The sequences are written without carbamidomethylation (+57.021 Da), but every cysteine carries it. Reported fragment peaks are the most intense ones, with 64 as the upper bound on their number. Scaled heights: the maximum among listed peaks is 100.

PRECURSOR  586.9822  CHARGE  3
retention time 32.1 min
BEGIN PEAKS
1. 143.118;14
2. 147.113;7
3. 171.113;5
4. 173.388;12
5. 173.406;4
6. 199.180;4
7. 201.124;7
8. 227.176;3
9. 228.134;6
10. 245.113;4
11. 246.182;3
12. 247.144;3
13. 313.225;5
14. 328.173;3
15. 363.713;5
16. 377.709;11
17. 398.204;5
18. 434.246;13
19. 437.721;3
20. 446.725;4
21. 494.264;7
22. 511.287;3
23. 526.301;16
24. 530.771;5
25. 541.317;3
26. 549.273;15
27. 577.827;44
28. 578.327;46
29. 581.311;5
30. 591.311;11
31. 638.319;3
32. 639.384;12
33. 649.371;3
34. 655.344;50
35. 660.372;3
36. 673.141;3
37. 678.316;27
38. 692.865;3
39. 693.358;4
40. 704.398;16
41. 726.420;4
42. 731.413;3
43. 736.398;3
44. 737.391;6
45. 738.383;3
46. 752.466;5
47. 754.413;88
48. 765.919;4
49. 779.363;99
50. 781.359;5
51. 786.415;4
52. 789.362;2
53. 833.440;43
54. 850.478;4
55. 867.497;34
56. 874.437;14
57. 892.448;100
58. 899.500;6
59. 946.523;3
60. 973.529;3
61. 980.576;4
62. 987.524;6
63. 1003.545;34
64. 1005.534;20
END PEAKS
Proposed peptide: DIKPSNVLLTEDGMVK (0.99)
Modified residues: none; Theoretical neutral mass: 1757.9233 Da; Error: +0.8 ppm; Explained intensity: 63%; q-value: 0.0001; Protein match: non-specific serine/threonine protein kinase (pknB1, A0A0D8FTE6); Location: 137-152; Organism: Ferrimicrobium acidiphilum; Order not shown by the fragments: D1-I2, K3-N6, G13-M14
Peak identities:
147.113,y1
199.180,int(LL-CO)
201.124,a2
227.176,int(LL)
246.182,y2
328.173,b6^2
377.709,b7^2
398.204,int(PSNV)
434.246,y4
437.721,y8-H2O^2
446.725,y8^2
494.264,y9-H2O^2
511.287,int(PSNVL)
541.317,b10^2
549.273,y5
581.311,precursor-NH3^3
638.319,b6-NH3
655.344,b6
678.316,y6
692.865,y13-H2O^2
693.358,y13-NH3^2
726.420,a7
736.398,b7-H2O
737.391,b7-NH3
754.413,b7
765.919,y14^2
779.363,y7
850.478,b8-NH3
867.497,b8
874.437,y8-H2O
892.448,y8
980.576,b9
987.524,y9-H2O
1005.534,y9
Probably mixed in: GIGIELTESVR, charge 2, m/z 587.33; its peaks: b2 171.113, b3 228.134, y5 591.311, y6 704.398, y7 833.440, y8 946.523, y9 1003.545

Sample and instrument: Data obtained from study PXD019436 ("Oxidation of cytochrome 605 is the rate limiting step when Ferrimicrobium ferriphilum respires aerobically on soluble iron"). The sample originates from Ferrimicrobium acidiphilum DSM 19497. The digestion used trypsin. MS instrument: Orbitrap Fusion | fragmentation: HCD.